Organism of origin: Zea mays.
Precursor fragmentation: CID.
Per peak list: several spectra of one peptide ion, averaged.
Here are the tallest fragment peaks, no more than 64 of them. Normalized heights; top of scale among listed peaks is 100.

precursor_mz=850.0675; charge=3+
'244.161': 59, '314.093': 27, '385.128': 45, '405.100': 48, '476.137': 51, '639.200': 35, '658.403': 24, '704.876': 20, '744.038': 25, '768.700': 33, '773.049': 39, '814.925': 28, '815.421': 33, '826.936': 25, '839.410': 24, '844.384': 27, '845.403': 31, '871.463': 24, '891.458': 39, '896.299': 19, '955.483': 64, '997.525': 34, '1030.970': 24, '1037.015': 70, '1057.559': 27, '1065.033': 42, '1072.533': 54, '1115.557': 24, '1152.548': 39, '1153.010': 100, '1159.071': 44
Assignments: 244.161 -> y2; 405.100 -> b3; 476.137 -> b4; 639.200 -> b5; 704.876 -> y12^2+; 768.700 -> y19^3+; 826.936 -> y14^2+; 844.384 -> precursor-NH3^3+; 891.458 -> y15^2+; 896.299 -> b7; 955.483 -> y16^2+; 1037.015 -> y17^2+; 1057.559 -> y9; 1072.533 -> y18^2+; 1152.548 -> y19^2+; 1153.010 -> b19^2+
Rank 1: DEC(cam)AYQEMITHLPLC(cam)SIKDPK (prob. 90%)
Elemental formula: C109H174N28O36S3
Calculated mass: 2547.1808 Da